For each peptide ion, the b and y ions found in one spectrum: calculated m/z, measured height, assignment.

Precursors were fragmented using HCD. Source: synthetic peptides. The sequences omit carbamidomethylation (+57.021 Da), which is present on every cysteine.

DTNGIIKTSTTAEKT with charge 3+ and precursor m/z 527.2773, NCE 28
120.066=0.93 y1
217.082=0.46 b2
248.160=0.15 y2
275.148=0.06 y5 2+
325.671=0.03 y6 2+
331.125=0.03 b3
377.203=0.08 y3
388.146=0.14 b4
419.711=0.03 y8 2+
422.232=0.04 b8 2+
448.240=0.20 y4
483.759=0.14 y9 2+
501.230=0.08 b5
540.301=0.44 y10 2+
549.288=0.28 y5
596.843=0.11 y11 2+
614.314=0.07 b6
625.354=0.60 y12 2+
650.336=0.51 y6
666.836=0.07 b13 2+
682.375=1.00 y13 2+
730.883=0.07 b14 2+
737.368=0.10 y7
838.415=0.15 y8
966.510=0.05 y9

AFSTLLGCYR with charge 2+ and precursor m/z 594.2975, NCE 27
175.119=0.32 y1
219.113=0.43 b2
306.145=0.14 b3
520.277=0.21 b5
555.234=0.90 y4
668.318=0.93 y5
781.403=0.41 y6
882.450=0.36 y7
969.482=1.00 y8

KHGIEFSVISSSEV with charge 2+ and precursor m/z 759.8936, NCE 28
118.086=0.20 y1
247.129=0.20 y2
266.161=0.11 b2
334.161=0.25 y3
421.193=0.12 y4
436.267=0.09 b4
449.743=0.23 b8 2+
506.285=0.30 b9 2+
508.225=0.31 y5
549.801=0.37 b10 2+
565.309=0.10 b5
593.317=0.16 b11 2+
621.309=0.23 y6
636.833=0.18 b12 2+
701.354=0.76 b13 2+
712.378=0.17 b6
799.410=0.14 b7
898.478=0.73 b8
1011.562=1.00 b9
1098.594=0.35 b10
1185.626=0.18 b11
1272.658=0.08 b12

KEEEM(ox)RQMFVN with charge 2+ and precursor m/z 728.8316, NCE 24
133.061=0.08 y1
232.129=0.05 y2
258.145=0.04 b2
539.736=0.05 b8 2+
613.271=0.37 b9 2+
662.805=1.00 b10 2+
941.433=0.04 y7
1070.476=0.04 y8
1199.518=0.09 y9
1328.561=0.08 y10

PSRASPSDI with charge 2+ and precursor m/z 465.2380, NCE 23
132.102=0.16 y1
185.092=0.01 b2
247.129=0.20 y2
250.135=0.01 b5 2+
298.661=0.04 b6 2+
334.161=0.01 y3
341.193=0.02 b3
342.177=0.07 b7 2+
399.691=1.00 b8 2+
412.230=0.02 b4
431.214=0.13 y4
499.262=0.18 b5
518.246=0.01 y5
596.315=0.01 b6
683.347=0.27 b7
745.384=0.02 y7
798.374=0.54 b8
832.416=0.05 y8

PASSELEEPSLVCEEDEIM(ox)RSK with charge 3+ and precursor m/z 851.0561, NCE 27
147.113=0.03 y1
169.097=0.76 b2
234.145=0.03 y2
256.129=0.47 b3
325.686=0.02 y5 2+
343.161=0.15 b4
390.208=0.10 y6 2+
390.246=0.04 y3
447.721=0.06 y7 2+
472.204=0.46 b5
512.242=0.04 y8 2+
537.281=0.09 y4
576.764=0.04 y9 2+
585.288=0.27 b6
650.365=0.06 y5
656.779=0.13 y10 2+
706.313=0.09 y11 2+
714.330=0.20 b7
762.855=0.05 y12 2+
779.408=0.11 y6
806.371=0.03 y13 2+
843.373=0.31 b8
854.898=1.00 y14 2+
894.435=0.08 y7
919.419=0.38 y15 2+
983.940=0.57 y16 2+
1023.478=0.06 y8
1027.458=0.07 b10
1040.482=0.52 y17 2+
1105.004=0.21 y18 2+
1140.542=0.10 b11
1148.520=0.25 y19 2+
1152.520=0.08 y9
1192.036=0.65 y20 2+
1227.554=0.22 y21 2+
1239.610=0.05 b12
1312.551=0.18 y10
1411.619=0.07 y11
1708.788=0.06 y14

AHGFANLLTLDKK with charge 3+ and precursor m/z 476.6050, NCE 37
147.113=1.00 y1
209.103=0.65 b2
266.125=0.32 b3
275.208=0.72 y2
390.235=0.27 y3
413.193=0.26 b4
484.230=0.23 b5
503.319=0.27 y4
598.273=0.91 b6
604.366=0.61 y5
711.357=0.51 b7
717.451=0.15 y6

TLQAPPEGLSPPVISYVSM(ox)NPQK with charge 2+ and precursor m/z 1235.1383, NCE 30
215.139=0.06 b2
343.198=0.16 b3
372.224=0.13 y3
414.235=0.08 b4
486.267=0.04 y4
511.287=0.05 b5
633.302=0.03 y5
720.334=0.10 y6
737.383=0.01 b7
738.382=0.06 y13 2+
794.404=0.01 b8
819.403=0.03 y7
907.488=0.06 b9
979.998=0.01 y18 2+
982.466=0.01 y8
994.520=0.07 b10
1028.525=1.00 y19 2+
1064.043=0.04 y20 2+
1069.498=0.08 y9
1182.582=0.05 y10
1378.703=0.03 y12
1475.756=0.26 y13
1562.788=0.08 y14

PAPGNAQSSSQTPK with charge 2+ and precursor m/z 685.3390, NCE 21
169.097=0.03 b2
244.166=0.03 y2
345.213=0.01 y3
437.214=0.01 b5
508.251=0.01 b6
601.294=1.00 y12 2+
636.310=0.01 b7
636.813=0.05 y13 2+
647.336=0.01 y6
734.368=0.02 y7
862.427=0.02 y8
933.464=0.01 y9
1126.512=0.01 b12
1201.581=0.04 y12

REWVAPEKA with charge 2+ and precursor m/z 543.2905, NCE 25
218.150=0.29 y2
258.145=0.02 y5 2+
321.672=0.03 b5 2+
347.193=0.02 y3
370.198=0.02 b6 2+
444.245=0.29 y4
472.230=0.02 b3
498.767=0.09 b8 2+
515.282=0.10 y5
571.299=0.19 b4
614.351=0.04 y6
642.336=0.99 b5
739.389=0.03 b6
868.431=1.00 b7

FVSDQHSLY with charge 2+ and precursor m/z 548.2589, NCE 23
182.081=0.11 y1
247.144=0.37 b2
295.165=0.01 y2
334.176=0.03 b3
357.664=0.01 b6 2+
382.197=0.01 y3
401.180=0.02 b7 2+
425.190=0.02 y7 2+
449.203=0.02 b4
457.722=0.06 b8 2+
474.725=0.03 y8 2+
519.256=0.03 y4
577.262=0.01 b5
647.315=0.04 y5
714.321=0.01 b6
762.342=0.05 y6
801.353=0.03 b7
849.374=1.00 y7
914.437=0.10 b8
948.442=0.06 y8

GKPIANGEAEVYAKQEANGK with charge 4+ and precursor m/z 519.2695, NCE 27
147.113=0.11 y1
186.124=0.35 b2
204.134=0.06 y2
291.174=0.03 b6 2+
318.177=0.04 y3
336.842=0.03 y9 3+
369.865=0.03 y10 3+
384.206=0.06 b8 2+
387.709=0.05 y7 2+
389.214=0.07 y4
396.261=0.09 b4
423.227=0.21 y8 2+
436.558=0.04 y12 3+
467.298=0.17 b5
504.759=0.69 y9 2+
554.293=0.71 y10 2+
618.815=0.51 y11 2+
624.315=0.34 b18 3+
630.318=0.17 y18 3+
638.362=0.12 b7
646.315=0.17 y6
654.333=1.00 y12 2+
718.854=0.12 y13 2+
747.365=0.28 y14 2+
767.405=0.08 b8
774.410=0.06 y7
804.387=0.06 y15 2+
838.442=0.07 b9
845.448=0.08 y8
1008.511=0.06 y9